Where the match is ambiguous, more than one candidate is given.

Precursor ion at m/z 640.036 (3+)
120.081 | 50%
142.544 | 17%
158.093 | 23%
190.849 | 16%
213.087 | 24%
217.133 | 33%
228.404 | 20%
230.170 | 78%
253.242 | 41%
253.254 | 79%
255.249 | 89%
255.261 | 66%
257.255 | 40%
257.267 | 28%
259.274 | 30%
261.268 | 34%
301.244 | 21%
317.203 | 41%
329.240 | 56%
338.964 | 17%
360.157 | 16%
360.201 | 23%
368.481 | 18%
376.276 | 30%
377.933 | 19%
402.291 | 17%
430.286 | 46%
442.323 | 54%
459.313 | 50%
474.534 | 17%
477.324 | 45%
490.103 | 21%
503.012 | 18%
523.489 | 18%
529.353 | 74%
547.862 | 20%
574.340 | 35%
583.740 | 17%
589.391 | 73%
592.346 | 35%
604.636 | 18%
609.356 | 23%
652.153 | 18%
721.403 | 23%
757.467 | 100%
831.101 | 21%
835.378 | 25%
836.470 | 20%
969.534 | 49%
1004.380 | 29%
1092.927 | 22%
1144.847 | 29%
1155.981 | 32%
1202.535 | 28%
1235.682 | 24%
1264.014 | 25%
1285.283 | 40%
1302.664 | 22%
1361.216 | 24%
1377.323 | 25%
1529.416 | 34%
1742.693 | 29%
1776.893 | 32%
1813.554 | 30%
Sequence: (+229.16)-SIVIDPDIPFDTK(+229.16) [99%]
Elemental formula: C83[13C]8H146N16[15N]2O26; Monoisotopic mass: 1917.0865 Da; Share of listed intensity explained: 33%; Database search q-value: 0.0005; Measured neutral mass: 1917.086 Da
Ion assignments: [(757.47, "b5"), (230.17, "whole tag"), (529.35, "b3"), (120.08, "imm(F)"), (459.31, "y2-H2O"), (969.53, "b7"), (430.29, "b2"), (477.32, "y2"), (317.20, "b1"), (592.35, "y3"), (574.34, "y3-H2O"), (376.28, "y1"), (721.40, "y4-H2O"), (836.47, "y5"), (402.29, "a2"), (360.16, "int PFD")]

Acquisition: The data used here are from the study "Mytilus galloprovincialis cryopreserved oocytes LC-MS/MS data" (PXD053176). This sample is of Mytilus galloprovincialis origin. The study tests how two cryoprotectants, dimethyl sulfoxide and ethylene glycol, affect Mediterranean mussel oocytes, either alone with flash freezing or followed by monitored slow freezing, against seawater controls. Oocytes from four females were split into five treatments. The 20 samples were TMT-labelled and pooled, so each run holds a mix of conditions. Conditions of this sample: material: oocytes; multiplexed conditions: seawater control, DMSO 1.5 M, ethylene glycol 1.5 M, each cryoprotectant with flash freezing or monitored slow freezing; fraction: 4. Proteins were cut into peptides with trypsin. Tandem mass spectra were obtained on LTQ Orbitrap Elite.